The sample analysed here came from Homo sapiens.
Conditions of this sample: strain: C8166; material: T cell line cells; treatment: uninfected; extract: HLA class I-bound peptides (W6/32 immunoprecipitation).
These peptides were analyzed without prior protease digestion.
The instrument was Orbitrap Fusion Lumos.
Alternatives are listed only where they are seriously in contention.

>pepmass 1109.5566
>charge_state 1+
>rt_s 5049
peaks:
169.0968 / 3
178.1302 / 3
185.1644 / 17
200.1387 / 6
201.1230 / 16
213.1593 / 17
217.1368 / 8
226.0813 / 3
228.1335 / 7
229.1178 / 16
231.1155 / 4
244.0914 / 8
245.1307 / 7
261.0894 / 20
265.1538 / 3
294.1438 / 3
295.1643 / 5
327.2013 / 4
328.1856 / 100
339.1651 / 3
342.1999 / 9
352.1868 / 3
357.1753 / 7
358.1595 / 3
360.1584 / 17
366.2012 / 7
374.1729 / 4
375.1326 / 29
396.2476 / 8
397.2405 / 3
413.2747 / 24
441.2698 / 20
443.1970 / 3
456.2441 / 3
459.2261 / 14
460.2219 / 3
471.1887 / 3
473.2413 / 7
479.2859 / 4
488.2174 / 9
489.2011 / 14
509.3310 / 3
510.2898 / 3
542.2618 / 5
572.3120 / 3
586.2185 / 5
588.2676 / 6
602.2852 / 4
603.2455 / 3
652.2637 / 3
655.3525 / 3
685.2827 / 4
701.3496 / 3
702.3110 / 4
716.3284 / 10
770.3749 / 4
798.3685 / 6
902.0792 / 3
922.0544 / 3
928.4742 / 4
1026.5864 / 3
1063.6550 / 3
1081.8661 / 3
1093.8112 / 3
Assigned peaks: y2 +LY at 295.1643, b2 +VI at 213.1593, b3 +D at 328.1856, b4 +I at 441.2698, b5 +M at 572.3120, b6 +E at 701.3496, b8 +NL at 928.4742, y5-NH3 at 652.2637, b7-NH3 at 798.3685, a2 at 185.1644, a4 at 413.2747, internal ENL-H2O at 339.1651, internal IDI at 342.1999, internal ENL at 357.1753, internal DIM at 360.1584, internal IME at 374.1729, internal MEN at 375.1326, internal IDIM at 473.2413, internal IMEN at 488.2174, internal DIME at 489.2011
Best candidate: VIDIMENLY
Probability correct: 99%
Precursor mass error: +1.7 ppm
Share of listed intensity explained: 56%
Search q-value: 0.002
Protein: Mitogen-activated protein kinase kinase kinase 8 (MAP3K8, P41279)
Species: Homo sapiens